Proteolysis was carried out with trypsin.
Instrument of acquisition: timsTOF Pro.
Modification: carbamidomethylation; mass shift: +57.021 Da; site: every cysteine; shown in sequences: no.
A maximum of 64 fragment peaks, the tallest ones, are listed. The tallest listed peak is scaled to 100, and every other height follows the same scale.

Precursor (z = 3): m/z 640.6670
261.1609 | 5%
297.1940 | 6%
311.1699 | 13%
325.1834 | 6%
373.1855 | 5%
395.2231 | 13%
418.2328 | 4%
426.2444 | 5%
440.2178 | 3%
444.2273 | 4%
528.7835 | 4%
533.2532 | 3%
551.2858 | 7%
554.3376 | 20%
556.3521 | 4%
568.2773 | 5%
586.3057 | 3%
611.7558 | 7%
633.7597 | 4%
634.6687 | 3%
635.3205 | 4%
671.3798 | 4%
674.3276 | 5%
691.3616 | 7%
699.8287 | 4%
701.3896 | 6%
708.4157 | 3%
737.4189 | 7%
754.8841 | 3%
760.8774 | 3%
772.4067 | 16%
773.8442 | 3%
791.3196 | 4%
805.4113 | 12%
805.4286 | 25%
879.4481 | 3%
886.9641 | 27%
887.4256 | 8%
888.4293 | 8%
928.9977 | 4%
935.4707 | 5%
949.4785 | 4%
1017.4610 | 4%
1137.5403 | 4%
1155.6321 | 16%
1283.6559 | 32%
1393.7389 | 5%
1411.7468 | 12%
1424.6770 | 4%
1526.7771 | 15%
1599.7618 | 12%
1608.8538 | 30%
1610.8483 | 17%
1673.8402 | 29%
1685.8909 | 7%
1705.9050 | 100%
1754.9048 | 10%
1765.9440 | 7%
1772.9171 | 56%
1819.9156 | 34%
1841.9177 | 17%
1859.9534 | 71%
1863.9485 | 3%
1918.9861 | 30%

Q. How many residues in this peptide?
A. A total of 16 residues.

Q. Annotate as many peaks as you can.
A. y5 at 554.3376; y7 at 772.4067; y8 at 887.4256; y8²⁺ at 444.2273; y11 at 1283.6559; y12 at 1411.7468; y13 at 1526.7771; y14 at 1673.8402; y7-CH4SO at 708.4157; y12-H2O at 1393.7389; y13-H2O²⁺ at 754.8841; parent-H2O³⁺ at 634.6687; y8 isotope at 888.4293

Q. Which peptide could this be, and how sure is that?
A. VFFDKPWIDAM[Oxidation]PRPGK
Confidence in the match: confident, 99%
Other possibilities: none
Probably co-isolated: AAAPGGLPEPHHLYITFK, charge 3, m/z 640.34; its peaks: b4 at 311.1699; y9 at 1155.6321; y14 at 1608.8538; y15 at 1705.9050; b17 at 1772.9171